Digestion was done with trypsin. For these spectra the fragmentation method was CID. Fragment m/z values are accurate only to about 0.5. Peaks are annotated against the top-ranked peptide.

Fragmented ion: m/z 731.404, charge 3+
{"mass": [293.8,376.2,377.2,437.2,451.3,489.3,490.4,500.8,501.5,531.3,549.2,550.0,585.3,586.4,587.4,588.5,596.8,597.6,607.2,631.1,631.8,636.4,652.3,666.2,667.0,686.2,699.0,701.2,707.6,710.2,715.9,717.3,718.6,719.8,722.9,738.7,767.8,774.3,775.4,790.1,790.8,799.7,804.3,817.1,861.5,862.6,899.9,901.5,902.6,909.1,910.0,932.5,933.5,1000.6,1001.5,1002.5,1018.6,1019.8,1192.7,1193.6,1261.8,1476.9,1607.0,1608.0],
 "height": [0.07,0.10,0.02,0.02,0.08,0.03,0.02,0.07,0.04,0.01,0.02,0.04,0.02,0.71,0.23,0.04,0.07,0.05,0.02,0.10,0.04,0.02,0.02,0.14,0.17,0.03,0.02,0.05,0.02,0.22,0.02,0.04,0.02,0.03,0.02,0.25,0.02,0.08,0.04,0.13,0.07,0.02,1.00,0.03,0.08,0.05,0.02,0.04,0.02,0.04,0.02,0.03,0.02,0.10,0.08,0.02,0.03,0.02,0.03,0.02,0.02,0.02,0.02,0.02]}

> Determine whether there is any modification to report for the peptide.
Yes, the peptide carries a TMT 6/10/11-plex tag on the N-terminus and a TMT 6/10/11-plex tag on K16.

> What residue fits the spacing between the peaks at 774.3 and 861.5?
Spacing 87.2 -> serine (S), residue mass 87.0.

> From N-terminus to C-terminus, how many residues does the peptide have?
A total of 16 residues.

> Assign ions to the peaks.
{"376.2": "y1 +K[TMT6plex]", "489.3": "y2 +I", "586.4": "y3 +P", "293.8": "y3²⁺", "717.3": "y4 +M", "774.3": "y5 +G", "861.5": "y6 +S", "932.5": "y7 +A", "1192.7": "y9 +PY", "596.8": "y9²⁺", "790.1": "y13²⁺", "901.5": "b6", "451.3": "b6²⁺", "1000.6": "b7 +V", "500.8": "b7²⁺", "549.2": "b8²⁺ +P", "631.1": "b9²⁺ +Y", "666.2": "b10²⁺ +A", "710.2": "b11²⁺ +S", "738.7": "b12²⁺ +G", "804.3": "b13²⁺ +M", "909.1": "b15²⁺ +PI", "377.2": "y1 13C", "587.4": "y3 13C", "775.4": "y5 13C", "862.6": "y6 13C", "902.6": "b6 13C", "933.5": "y7 13C", "1001.5": "b7 13C", "1193.6": "y9 13C"}

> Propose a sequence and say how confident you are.
#1 [TMT6plex]-RPMASEVPYASGMPIK[TMT6plex] (0.99)

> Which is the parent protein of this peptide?
Isoform 2 of Phosphatidylinositol 4-phosphate 5-kinase type-1 alpha (PIP5K1A, Q99755-2), residues 34 to 49 (shared; other genes: 1).

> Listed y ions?
y1, y2, y3, y4, y5, y6, y7, y9 and y13.

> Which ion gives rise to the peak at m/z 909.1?
m/z 909.1 is assigned as b15²⁺, that is, the first 15 residues (RPMASEVPYASGMPI), charge 2+.

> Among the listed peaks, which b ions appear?
b6, b7, b8, b9, b10, b11, b12, b13 and b15.